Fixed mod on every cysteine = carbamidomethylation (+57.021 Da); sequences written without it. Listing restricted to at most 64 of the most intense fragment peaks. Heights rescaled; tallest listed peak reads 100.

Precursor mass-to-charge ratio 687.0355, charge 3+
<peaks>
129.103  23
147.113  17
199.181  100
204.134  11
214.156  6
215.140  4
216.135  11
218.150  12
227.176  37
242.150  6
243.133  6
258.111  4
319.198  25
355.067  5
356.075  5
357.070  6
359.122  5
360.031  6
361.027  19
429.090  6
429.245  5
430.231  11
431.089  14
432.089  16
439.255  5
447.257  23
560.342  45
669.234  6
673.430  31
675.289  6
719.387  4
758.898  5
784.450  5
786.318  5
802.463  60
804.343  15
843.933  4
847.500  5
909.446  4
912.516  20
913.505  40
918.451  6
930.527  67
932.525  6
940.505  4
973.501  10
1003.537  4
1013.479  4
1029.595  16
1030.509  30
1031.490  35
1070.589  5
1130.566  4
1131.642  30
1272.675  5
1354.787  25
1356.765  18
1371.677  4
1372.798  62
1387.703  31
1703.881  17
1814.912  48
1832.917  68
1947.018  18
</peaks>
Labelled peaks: 147.113 [y1 +K] | 218.150 [y2 +A] | 319.198 [y3 +T] | 447.257 [y4 +Q] | 560.342 [y5 +L] | 673.430 [y6 +L] | 802.463 [y7 +E] | 930.527 [y8 +Q] | 1029.595 [y9 +V] | 1272.675 [y11 +NE] | 1387.703 [y12 +D] | 1703.881 [y15 +TSK] | 1832.917 [y16 +E] | 973.501 [y17++ +L] | 227.176 [b2 +LL] | 1030.509 [b9] | 129.103 [y1-H2O] | 429.245 [y4-H2O] | 430.231 [y4-NH3] | 784.450 [y7-H2O] | 912.516 [y8-H2O] | 913.505 [y8-NH3] | 843.933 [y15-NH3++] | 1814.912 [y16-H2O] | 439.255 [b4-H2O] | 1013.479 [b9-NH3] | 199.181 [a2] | 214.156 [internal-LQ-CO] | 215.140 [internal-LE-CO] | 216.135 [internal-SK] | 242.150 [internal-LQ] | 243.133 [internal-LE] | 258.111 [internal-QE] | 359.122 [internal-DNE]
Leading candidate: LLETSKDNEVQELLQTAK (99%)
PTMs: none | Molecular formula: C88H151N23O33 | Precursor error: +0.1 ppm | Explained intensity: 69% | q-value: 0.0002 | From protein: Tetratricopeptide repeat protein 4-like (LOC113494185, A0A7E5VIU9) | Residues: 191-208 | Protein's organism: Trichoplusia ni | Observed mass: 2058.085 Da | Order not fixed by the main ion series: T4-K6, N8-E9

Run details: Organisms in this study: Spodoptera frugiperda and Trichoplusia ni. Sample details: strain: High Five; material: cells; extract: tryptic peptides, high pH reversed-phase prefractionated; method: MaxQuant Andromeda peak list, HCD FTMS. The enzyme used for digestion was trypsin. Peaks come from MaxQuant's processed lists, in which most multiply charged fragments are given as 1+.